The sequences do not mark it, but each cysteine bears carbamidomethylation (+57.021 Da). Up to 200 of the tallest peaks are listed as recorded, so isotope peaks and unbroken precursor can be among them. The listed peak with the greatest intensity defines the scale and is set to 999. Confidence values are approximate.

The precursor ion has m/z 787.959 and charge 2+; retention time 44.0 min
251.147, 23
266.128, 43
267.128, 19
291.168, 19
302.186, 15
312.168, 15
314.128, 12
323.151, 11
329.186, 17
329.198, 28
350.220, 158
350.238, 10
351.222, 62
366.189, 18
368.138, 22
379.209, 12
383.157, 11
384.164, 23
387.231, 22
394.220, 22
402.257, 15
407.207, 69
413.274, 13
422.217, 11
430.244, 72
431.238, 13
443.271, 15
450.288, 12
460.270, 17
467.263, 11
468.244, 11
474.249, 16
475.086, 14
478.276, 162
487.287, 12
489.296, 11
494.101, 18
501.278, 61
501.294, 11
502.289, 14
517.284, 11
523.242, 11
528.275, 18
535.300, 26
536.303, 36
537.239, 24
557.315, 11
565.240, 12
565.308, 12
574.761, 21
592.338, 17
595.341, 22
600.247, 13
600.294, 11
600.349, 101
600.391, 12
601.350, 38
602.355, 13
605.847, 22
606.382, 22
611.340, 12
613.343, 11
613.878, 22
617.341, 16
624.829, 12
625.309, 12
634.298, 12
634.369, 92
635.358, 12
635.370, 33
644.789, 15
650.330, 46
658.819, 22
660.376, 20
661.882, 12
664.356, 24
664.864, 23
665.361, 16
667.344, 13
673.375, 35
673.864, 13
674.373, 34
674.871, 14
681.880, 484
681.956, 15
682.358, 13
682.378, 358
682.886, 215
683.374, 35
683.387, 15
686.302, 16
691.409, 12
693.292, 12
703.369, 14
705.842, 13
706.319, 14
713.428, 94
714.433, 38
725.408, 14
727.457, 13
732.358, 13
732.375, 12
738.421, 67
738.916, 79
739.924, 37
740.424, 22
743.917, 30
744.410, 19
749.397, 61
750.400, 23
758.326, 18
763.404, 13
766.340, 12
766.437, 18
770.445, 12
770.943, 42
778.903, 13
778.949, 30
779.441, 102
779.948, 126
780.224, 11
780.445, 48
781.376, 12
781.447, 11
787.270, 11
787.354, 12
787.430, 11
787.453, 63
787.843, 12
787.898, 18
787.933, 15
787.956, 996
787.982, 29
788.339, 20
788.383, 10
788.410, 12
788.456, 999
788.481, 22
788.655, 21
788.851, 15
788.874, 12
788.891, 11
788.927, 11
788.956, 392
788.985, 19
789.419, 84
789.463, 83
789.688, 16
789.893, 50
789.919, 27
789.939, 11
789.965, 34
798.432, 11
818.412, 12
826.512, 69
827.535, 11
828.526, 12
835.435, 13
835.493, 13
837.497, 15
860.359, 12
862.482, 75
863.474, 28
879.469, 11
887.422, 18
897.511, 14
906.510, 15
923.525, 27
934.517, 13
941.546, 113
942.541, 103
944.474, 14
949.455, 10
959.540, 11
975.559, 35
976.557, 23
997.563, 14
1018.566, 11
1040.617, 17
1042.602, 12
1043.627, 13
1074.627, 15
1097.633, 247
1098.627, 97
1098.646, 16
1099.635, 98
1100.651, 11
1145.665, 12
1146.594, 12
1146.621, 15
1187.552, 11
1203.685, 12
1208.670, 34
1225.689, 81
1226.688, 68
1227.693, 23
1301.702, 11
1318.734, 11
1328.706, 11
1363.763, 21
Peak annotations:
  787.956 precursor²⁺
  681.880 y13²⁺
  682.378 y13²⁺+i
  1097.633 y11
  682.886 y13²⁺+2i
  478.276 b4
  350.220 b3
  779.948 precursor-NH3²⁺+i
  941.546 y9
  942.541 y9+i
  779.441 precursor-NH3²⁺
  600.349 y6
  1099.635 y11+2i
  1098.627 y11+i
  713.428 y7
  634.369 b6
  1225.689 y12
  738.916 y14²⁺+i
  862.482 b8
  430.244 y4
  826.512 y8
  1226.688 y12+i
  738.421 y14²⁺
  351.222 b3+i
  501.278 y5
  749.397 b7
  780.445 precursor-NH3²⁺+2i
  266.128 int(HQ)
  601.350 y6+i
  714.433 y7+i
  673.375 y13-NH3²⁺
  975.559 b9
  1208.670 y12-NH3
  635.370 b6+i
  778.949 precursor-H2O²⁺
  329.198 y3
  923.525 y9-H2O
  535.300 b5
  976.557 b9+i
  750.400 b7+i
  1227.693 y12+2i
  460.270 b4-H2O
  1040.617 y10
  617.341 b6-NH3
  683.387 y13²⁺+3i
  312.168 y3-NH3
  1074.627 b10
  602.355 y6+2i
  732.375 b7-NH3
  1145.665 b11
  379.209 int(LHQ)
  422.217 int(HQGV)
  613.343 y12²⁺
  517.284 b5-H2O
ID: VLHQGVDIIVATPGR
Assignment confidence: very strong
Theoretical neutral mass: 1573.8940 Da; Matched intensity: 55%; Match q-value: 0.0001; Precursor neutral mass: 1573.903 Da; Order not shown by the fragments: P13-R15

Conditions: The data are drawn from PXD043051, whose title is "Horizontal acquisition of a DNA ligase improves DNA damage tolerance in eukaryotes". Material from Adineta vaga was analysed. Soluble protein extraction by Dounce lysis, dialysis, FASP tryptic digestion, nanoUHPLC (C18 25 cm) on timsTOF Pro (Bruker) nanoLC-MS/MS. The sample: material: whole animal soluble protein extract. For digestion, trypsin was used. Acquisition was done on timsTOF Pro.